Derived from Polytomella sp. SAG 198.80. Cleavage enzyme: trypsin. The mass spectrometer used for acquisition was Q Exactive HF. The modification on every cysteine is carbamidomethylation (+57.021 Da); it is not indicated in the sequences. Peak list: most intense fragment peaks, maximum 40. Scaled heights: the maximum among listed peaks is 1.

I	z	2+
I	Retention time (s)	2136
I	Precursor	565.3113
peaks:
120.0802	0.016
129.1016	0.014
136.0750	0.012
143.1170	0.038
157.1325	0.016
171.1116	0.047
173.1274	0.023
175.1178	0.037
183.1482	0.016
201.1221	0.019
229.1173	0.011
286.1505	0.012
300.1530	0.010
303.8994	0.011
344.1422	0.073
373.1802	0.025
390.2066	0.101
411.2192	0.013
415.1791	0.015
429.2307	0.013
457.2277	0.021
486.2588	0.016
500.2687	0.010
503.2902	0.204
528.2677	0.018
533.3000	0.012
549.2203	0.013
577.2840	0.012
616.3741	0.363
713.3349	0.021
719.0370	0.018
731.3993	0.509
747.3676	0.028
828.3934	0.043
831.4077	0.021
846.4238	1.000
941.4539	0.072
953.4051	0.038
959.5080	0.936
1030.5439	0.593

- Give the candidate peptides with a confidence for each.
  VALDDLLSQR - 0.99

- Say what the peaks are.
  y1 = 175.1178, y3 = 390.2066, y4 = 503.2902, y5 = 616.3741, y6 = 731.3993, y7 = 846.4238, y8 = 959.5080, y9 = 1030.5439, b2 = 171.1116, y2-NH3 = 286.1505, y3-NH3 = 373.1802, y4-NH3 = 486.2588, a2 = 143.1170, LS-CO internal = 173.1274, LS internal = 201.1221, LD internal = 229.1173, ALD internal = 300.1530, LDD internal = 344.1422, ALDD internal = 415.1791, DLLS internal = 429.2307, LDDL internal = 457.2277

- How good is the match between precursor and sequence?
  The m/z should be 565.3142 in theory, so the error is -5.2 ppm.

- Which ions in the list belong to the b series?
  b2.